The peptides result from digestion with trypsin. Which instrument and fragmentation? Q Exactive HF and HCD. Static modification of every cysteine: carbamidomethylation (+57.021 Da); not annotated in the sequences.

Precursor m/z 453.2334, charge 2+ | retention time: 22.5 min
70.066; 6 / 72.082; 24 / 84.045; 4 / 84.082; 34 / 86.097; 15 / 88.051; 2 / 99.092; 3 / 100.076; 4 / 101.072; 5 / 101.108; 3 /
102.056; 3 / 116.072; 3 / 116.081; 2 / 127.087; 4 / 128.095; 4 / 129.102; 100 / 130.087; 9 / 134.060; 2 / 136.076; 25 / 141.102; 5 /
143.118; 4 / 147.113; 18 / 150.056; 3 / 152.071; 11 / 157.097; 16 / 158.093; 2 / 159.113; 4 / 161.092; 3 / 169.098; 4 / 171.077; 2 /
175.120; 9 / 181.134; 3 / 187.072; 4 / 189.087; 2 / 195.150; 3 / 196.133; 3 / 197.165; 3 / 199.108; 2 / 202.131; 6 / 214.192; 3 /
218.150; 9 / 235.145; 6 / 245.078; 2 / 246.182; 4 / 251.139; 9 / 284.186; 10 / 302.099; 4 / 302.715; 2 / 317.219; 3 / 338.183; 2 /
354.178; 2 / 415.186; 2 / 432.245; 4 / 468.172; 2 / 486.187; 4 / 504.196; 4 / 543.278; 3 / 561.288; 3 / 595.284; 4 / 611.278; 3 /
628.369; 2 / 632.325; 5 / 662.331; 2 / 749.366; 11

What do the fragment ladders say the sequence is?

Since the precursor at m/z 453.2334 has charge 2+, its neutral mass is 904.452 Da.

Reading from the C-terminal end, the y series starts at water plus a proton (19.018):
y1 147.113: +128.095 = K
y2 246.182: +99.069 = V
y3 317.219: +71.037 = A
y4 432.245: +115.026 = D
y5 561.288: +129.043 = E
y6 662.331: +101.043 = T
y7 749.366: +87.035 = S
Mass difference, last y ion to MH+: 156.09 = a gap (could be R, or G + V, in either order)

Sequence with mass gaps: [156.09]STEDAVK.

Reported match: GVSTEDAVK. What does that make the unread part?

GV accounts for the 156.09 gap (calc. 156.090).
Calculated mass 904.450 Da; observed 904.452 Da.

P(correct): 99%
Fragment annotation: 147.113 is y1, 246.182 is y2, 317.219 is y3, 432.245 is y4, 561.288 is y5, 662.331 is y6, 749.366 is y7, 157.097 is b2, 130.087 is y1-NH3, 543.278 is y5-H2O, 129.102 is a2, 161.092 is internal-ST-CO, 171.077 is internal-ST-H2O, 187.072 is internal-DA, 189.087 is internal-ST, 245.078 is internal-ED, 72.082 is imm V, 84.045 is imm E-H2O, 84.082 is imm K-NH3, 101.108 is imm K, 102.056 is imm E